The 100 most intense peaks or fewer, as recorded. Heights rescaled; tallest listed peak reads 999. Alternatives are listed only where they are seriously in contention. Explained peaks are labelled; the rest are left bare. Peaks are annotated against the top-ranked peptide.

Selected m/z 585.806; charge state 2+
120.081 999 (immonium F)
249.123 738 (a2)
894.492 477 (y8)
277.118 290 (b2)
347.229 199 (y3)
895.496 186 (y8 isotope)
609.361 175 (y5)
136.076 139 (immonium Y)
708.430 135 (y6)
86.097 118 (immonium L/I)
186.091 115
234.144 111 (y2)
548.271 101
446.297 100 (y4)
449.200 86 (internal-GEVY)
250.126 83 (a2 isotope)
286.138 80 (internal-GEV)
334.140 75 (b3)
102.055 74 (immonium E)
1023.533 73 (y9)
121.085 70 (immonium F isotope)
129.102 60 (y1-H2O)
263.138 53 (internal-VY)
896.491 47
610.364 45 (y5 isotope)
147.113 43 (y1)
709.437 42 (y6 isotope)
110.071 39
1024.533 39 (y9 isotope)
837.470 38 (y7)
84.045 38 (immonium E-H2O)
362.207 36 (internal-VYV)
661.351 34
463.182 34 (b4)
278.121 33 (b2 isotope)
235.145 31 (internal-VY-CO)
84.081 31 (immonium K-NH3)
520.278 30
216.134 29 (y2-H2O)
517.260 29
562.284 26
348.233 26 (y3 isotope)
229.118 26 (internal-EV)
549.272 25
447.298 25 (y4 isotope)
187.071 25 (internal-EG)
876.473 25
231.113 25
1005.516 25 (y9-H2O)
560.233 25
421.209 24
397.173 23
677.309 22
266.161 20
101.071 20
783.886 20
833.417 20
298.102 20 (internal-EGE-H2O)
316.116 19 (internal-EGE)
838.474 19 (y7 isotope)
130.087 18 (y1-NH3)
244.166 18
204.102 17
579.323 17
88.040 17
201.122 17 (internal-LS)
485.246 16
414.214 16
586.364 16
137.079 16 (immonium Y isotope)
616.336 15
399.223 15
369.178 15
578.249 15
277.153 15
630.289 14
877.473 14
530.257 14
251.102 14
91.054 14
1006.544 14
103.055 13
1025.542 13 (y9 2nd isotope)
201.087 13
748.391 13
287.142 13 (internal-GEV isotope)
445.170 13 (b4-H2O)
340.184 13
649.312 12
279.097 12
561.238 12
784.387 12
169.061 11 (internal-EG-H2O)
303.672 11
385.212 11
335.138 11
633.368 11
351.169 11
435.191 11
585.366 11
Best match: FEGEVYVLSK (almost certain, 99%)
Mods: none | Monoisotopic mass: 1169.5968 Da | Cleavages seen: 9 of 9 | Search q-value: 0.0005 | Order not fixed by the main ion series: none

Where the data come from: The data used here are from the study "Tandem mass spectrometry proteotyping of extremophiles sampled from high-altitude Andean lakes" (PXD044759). Cells grown in liquid culture; proteins loaded on SP3 beads, reduced, alkylated and trypsin-digested; peptides analysed by shotgun LC-MS/MS on a Q Exactive HF. The sample: organism: unclassified Chromatiaceae bacterium; strain: isolate SS13; material: cells. Enzyme used for proteolysis: trypsin. Data were collected on Q Exactive HF.